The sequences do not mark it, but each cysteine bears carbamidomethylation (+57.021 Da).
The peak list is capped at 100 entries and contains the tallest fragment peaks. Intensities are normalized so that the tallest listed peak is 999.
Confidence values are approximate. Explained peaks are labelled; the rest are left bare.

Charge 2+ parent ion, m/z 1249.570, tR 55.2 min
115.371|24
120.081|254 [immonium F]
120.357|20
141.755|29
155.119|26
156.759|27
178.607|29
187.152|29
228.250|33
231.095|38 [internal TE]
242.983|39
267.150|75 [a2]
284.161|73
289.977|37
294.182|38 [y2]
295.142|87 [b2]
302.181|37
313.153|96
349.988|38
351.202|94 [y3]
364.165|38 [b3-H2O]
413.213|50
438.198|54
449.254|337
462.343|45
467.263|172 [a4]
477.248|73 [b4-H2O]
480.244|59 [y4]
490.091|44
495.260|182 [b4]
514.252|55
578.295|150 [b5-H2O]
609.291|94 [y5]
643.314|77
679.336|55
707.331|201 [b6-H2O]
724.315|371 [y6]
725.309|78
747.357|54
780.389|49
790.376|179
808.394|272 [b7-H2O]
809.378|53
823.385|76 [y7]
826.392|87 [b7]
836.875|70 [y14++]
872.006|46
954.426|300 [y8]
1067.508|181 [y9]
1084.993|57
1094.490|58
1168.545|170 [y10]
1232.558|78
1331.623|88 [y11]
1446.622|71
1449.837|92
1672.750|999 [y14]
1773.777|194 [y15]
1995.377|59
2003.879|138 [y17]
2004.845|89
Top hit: FFSLTETPEDYTLMVDEEGFK
Confidence: very strong
Modifications: none
Calculated monoisotopic mass: 2497.1247 Da
Matched intensity: 67%
Bonds covered: 14 of 20
Protein's organism: Homo sapiens

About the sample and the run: Species: Homo sapiens. Proteins were subjected to digestion with trypsin. Fragmentation = HCD.